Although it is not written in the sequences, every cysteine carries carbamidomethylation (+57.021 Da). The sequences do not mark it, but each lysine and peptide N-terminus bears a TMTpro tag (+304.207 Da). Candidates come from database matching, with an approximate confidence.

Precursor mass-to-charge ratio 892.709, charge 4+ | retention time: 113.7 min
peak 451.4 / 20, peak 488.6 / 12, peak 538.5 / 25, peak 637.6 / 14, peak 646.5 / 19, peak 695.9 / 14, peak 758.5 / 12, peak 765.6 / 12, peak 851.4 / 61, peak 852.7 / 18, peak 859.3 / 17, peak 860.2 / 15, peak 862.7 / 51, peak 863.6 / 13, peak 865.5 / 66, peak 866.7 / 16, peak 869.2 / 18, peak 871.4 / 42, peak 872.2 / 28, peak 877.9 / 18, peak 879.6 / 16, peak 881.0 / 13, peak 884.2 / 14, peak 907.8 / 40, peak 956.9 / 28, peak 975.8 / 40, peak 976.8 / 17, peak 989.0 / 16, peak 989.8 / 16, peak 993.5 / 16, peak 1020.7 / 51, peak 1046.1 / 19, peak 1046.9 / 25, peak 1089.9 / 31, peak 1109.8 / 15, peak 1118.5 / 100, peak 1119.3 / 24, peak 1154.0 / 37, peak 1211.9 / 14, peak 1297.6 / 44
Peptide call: VELSEIN[+0.9840]GDAGSNYINASYIDGFKEPR
Confidence in the match: outside chance
Next best: VELSEINGDAGSN[+0.9840]YINASYIDGFKEPR - outside chance
Observed mass: 3566.807 Da
Identified fragments under the best match: b6++ = 488.6 | b3 = 646.5 | y10++ = 758.5 | y12++ = 851.4 | b5 = 862.7 | b5 M+1 = 863.6 | y21+++ = 865.5 | b14-H2O++ = 869.2 | y13++ = 907.8 | b6 = 975.8 | b6 M+1 = 976.8 | y14++ = 989.0 | y15++ = 1046.1 | y16++ = 1089.9 | y17++ = 1118.5 | y18++ = 1154.0 | y21++ = 1297.6

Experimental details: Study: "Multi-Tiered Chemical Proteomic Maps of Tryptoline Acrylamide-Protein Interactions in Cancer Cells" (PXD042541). The sample under study is from Homo sapiens. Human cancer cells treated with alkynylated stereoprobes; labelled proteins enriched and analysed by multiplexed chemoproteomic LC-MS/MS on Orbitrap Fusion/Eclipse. Cleaved with trypsin. Fragmentation mode: CID. Low-resolution MS/MS; allow 0.5 m/z on fragment masses.